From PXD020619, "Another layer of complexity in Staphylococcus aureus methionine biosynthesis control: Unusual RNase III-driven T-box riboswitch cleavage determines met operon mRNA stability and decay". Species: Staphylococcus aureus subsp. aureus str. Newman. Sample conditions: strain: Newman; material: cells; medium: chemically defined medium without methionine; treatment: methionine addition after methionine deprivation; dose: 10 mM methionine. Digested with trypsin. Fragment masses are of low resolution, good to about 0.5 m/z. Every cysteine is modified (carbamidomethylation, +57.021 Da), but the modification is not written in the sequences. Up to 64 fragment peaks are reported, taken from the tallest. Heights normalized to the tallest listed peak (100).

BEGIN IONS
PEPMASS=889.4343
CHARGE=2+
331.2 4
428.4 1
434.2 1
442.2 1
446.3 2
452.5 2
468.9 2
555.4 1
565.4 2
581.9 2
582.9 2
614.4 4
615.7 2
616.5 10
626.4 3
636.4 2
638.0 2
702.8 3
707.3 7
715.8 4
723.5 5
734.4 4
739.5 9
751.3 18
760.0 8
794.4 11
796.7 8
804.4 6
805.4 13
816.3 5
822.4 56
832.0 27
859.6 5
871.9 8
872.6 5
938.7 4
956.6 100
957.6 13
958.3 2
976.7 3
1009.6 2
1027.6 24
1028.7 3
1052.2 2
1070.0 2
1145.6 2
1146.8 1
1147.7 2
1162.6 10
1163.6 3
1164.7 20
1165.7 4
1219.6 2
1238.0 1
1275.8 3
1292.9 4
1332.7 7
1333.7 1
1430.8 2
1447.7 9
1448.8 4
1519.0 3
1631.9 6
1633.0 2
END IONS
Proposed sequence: DANGQQHAPGWGLDALK
Match confidence: 99%
Theoretical neutral mass: 1776.8543 Da
Mass error: -0.2 ppm
Matched intensity: 85%
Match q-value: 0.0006
Source protein: Uncharacterized protein (NWMN_0347, A0A0H3K6W6)
Position in protein: 149-165
Species: Staphylococcus aureus
Labelled peaks: {"y9": 956.6, "b8": 822.4, "y16++": 832.0, "y10": 1027.6, "y11": 1164.7, "b7": 751.3, "y9 M+1": 957.6, "b8-NH3": 805.4, "a8": 794.4, "y6": 616.5, "b11": 1162.6, "b14": 1447.7, "y14++": 739.5, "b15++": 760.0, "y15++": 796.7, "b13": 1332.7, "b8-H2O": 804.4, "b16": 1631.9, "y8": 859.6, "a7": 723.5, "y11 M+1": 1165.7, "y3": 331.2, "b7-NH3": 734.4, "b14 M+1": 1448.8, "b6": 614.4, "y9-H2O": 938.7, "y10 M+1": 1028.7, "b11 M+1": 1163.6, "y12-NH3": 1275.8, "y10-H2O": 1009.6, "y11-NH3": 1147.7, "y4": 446.3, "b16 M+1": 1633.0, "b11-NH3": 1145.6, "b12": 1219.6, "b13 M+1": 1333.7}